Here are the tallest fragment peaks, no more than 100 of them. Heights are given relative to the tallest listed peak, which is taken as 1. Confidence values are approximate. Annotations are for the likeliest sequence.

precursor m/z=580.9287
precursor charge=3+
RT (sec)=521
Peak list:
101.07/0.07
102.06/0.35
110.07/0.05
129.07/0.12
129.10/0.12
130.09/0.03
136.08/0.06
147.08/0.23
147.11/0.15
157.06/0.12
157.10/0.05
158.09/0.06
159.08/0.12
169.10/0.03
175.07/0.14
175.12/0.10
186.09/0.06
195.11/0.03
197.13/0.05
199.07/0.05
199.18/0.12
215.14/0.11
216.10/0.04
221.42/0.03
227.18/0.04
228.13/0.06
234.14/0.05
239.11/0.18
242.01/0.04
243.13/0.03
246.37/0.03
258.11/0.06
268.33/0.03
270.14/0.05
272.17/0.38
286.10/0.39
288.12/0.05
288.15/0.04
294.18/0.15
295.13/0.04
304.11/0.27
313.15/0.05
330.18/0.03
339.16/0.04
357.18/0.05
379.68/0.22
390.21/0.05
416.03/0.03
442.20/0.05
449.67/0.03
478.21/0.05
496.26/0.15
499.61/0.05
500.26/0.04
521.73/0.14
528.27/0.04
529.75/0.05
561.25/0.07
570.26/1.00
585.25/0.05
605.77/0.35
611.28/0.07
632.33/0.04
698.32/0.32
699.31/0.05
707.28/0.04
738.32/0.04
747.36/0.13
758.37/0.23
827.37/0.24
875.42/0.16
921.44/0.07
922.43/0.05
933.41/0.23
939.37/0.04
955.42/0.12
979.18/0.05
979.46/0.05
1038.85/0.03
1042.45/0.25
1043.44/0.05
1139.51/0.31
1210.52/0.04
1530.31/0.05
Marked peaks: 175.12 y(1)+, 272.17 y(2)+, 496.26 y(4)+, 698.32 y(6)+, 827.37 y(7)+, 955.42 y(8)+, 478.21 y(8)++, 1042.45 y(9)+, 521.73 y(9)++, 1139.51 y(10)+, 570.26 y(10)++, 605.77 y(11)++, 175.07 b(2)+, 304.11 b(3)+, 158.09 y(1)-NH3+, 561.25 y(10)-H2O++, 157.06 b(2)-H2O+, 286.10 b(3)-H2O+, 585.25 b(6)-NH3+, 147.08 a(2)+, 169.10 int. AP, 186.09 int. NA, 215.14 int. EL-CO, 216.10 int. SQ, 228.13 int. LN, 243.13 int. EL, 258.11 int. QE, 313.15 int. PSQ, 339.16 int. ELN-H2O, 357.18 int. ELN, 101.07 immonium Q, 102.06 immonium E, 110.07 immonium H
Likeliest peptide: SSELNAPSQESDSHPR [99%]
Modifications: none | Chemical formula: C69H109N23O30 | Error: -3.9 ppm | Cleavages seen: 11 of 15 | Protein: RNA-binding protein 25 (RBM25, P49756) | Species: Homo sapiens | Order not shown by the fragments: L4-N5, S11-D12, S13-H14

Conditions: The sample comes from Homo sapiens. Conditions of this sample: method: Q Exactive, LC-MS/MS. MS2 fragmentation method: HCD.